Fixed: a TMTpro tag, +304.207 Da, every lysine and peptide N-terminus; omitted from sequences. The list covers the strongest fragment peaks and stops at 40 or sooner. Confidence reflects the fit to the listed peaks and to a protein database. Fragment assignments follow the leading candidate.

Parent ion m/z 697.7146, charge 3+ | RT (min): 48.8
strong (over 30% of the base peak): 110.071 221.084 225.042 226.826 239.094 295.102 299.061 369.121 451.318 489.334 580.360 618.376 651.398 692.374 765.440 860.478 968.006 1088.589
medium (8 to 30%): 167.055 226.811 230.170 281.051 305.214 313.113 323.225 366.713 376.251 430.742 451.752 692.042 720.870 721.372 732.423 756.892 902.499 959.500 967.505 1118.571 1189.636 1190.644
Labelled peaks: immonium H (110.07), intact tag (305.21), b1 (376.25), y1 (451.32), y5²⁺ (451.75), b2 (489.33), y2 (580.36), b3 (618.38), y3 (651.40), precursor-NH3³⁺ (692.04), precursor-NH3³⁺ iso1 (692.37), b10²⁺ (720.87), b10²⁺ iso1 (721.37), b4 (732.42), y4 (765.44), b5 (860.48), y5 (902.50), b7 (1088.59), y7 (1118.57), b8 (1189.64), b8 iso1 (1190.64)
Possible identities:
- ALENQIDTHNAEK	0.99
Calculated mass: 2090.1253 Da; Cleavages seen: 12 of 12; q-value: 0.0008; Protein's organism: Bdellovibrio bacteriovorus; Peptide ends: one end was not made by the enzyme; Order not shown by the fragments: none

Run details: Enzymatic digestion was performed using trypsin. Data acquired on Orbitrap Fusion Lumos.